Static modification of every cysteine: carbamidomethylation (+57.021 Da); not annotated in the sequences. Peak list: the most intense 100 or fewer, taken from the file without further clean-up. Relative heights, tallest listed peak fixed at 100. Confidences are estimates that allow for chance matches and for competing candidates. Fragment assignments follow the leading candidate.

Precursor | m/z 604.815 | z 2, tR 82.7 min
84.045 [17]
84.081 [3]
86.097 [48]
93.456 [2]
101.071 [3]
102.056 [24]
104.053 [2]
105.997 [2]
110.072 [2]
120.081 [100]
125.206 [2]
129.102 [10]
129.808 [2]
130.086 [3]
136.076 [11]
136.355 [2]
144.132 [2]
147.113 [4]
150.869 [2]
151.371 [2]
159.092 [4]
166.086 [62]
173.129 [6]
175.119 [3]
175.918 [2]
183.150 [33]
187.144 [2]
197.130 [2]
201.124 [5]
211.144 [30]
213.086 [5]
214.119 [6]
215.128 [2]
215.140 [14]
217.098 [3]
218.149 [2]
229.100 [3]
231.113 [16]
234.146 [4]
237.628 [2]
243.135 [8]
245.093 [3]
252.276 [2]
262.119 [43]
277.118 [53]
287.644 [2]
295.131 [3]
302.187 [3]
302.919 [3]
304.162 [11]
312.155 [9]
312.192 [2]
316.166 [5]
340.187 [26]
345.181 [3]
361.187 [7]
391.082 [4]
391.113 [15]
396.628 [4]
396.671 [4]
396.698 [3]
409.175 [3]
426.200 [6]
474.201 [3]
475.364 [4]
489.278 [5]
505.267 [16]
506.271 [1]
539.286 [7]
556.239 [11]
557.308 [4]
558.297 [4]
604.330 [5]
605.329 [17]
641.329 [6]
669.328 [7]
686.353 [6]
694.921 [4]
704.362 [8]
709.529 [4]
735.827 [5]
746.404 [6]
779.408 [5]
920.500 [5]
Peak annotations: 166.086 y1 | 295.131 y2 | 505.267 y4 | 262.119 b2 | 361.187 b3 | 704.362 b6 | 277.118 y2-H2O | 245.093 b2-NH3 | 686.353 b6-H2O | 183.150 int LP-CO | 187.144 int TL-CO | 197.130 int TL-H2O | 211.144 int LP | 214.119 int NV | 215.140 int TL | 243.135 int LE | 312.192 int TLP | 340.187 int PLE | 84.045 imm. E-H2O | 86.097 imm. L/I | 102.056 imm. E | 120.081 imm. F | 506.271 y4 13C
Peptide call: FNVETLPLEF
Posterior probability: 95%
Mods: none; Molecular formula: C58H85N11O17; Calculated monoisotopic mass: 1207.6125 Da; Matched intensity: 64%; Cleavages seen: 5 of 9; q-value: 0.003; Protein: DUF2846 domain-containing protein (FUT82_07675, A0A0B7GV89); Position in protein: 139-148; Observed mass: 1207.615 Da; Residues the ladder does not order: F1-N2, E4-L6, P7-L8

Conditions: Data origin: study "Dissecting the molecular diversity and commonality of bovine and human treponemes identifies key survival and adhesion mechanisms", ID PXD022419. Sample details: organism: Treponema phagedenis; material: cell pellet. Digestion of the proteins employed trypsin. The instrument in this experiment was Q Exactive.